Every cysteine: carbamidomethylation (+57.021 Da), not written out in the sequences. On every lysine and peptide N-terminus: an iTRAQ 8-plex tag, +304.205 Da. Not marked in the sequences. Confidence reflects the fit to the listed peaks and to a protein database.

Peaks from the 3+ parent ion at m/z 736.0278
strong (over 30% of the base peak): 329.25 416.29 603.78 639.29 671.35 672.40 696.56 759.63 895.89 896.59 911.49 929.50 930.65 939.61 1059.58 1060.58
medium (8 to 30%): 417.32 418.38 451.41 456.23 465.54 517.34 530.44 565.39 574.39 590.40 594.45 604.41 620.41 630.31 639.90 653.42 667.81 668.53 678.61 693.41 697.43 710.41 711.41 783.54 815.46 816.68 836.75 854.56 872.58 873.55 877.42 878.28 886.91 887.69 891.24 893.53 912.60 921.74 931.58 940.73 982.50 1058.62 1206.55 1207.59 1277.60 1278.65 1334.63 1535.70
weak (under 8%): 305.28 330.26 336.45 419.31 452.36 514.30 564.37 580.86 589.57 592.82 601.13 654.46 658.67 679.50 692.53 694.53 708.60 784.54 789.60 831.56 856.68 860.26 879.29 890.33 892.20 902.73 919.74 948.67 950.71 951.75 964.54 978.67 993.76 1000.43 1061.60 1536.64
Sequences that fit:
  ISDYFEFAGGSGPGTSPGR	99%
Theoretical neutral mass: 2205.0645 Da
Precursor mass error: -1.3 ppm
Matched intensity: 61%
Annotated peaks:
329.25 y_3
336.45 y_7++
416.29 y_4
417.32 y_4 isotope
418.38 b_1
419.31 b_1 isotope
456.23 y_11-H2O++
465.54 y_11++
517.34 y_5
530.44 b_6++
565.39 y_13-H2O++
574.39 y_6
620.41 b_3
639.29 y_14++
653.42 y_7-H2O
667.81 b_9++
671.35 y_7
672.40 y_7 isotope
696.56 b_10++
710.41 y_8-H2O
759.63 b_12-H2O++
783.54 b_4
784.54 b_4 isotope
815.46 y_9
872.58 y_10
873.55 y_10 isotope
895.89 b_15++
929.50 y_11
930.65 b_16-H2O++ or b_5
939.61 b_16++
982.50 y_12-H2O
1000.43 y_12
1059.58 b_6
1060.58 b_6 isotope
1206.55 b_7
1207.59 b_7 isotope
1277.60 b_8
1278.65 b_8 isotope
1334.63 b_9
1535.70 b_12
1536.64 b_12 isotope

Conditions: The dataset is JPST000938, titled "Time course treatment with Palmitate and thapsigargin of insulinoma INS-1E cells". Sample source (organism): Rattus rattus. Sample details: material: INS-1E insulinoma cells; strain: INS-1E. Protease used: trypsin. Fragmentation was carried out by CID, with LTQ Orbitrap Velos as the instrument. Fragment tolerance: 0.5 m/z.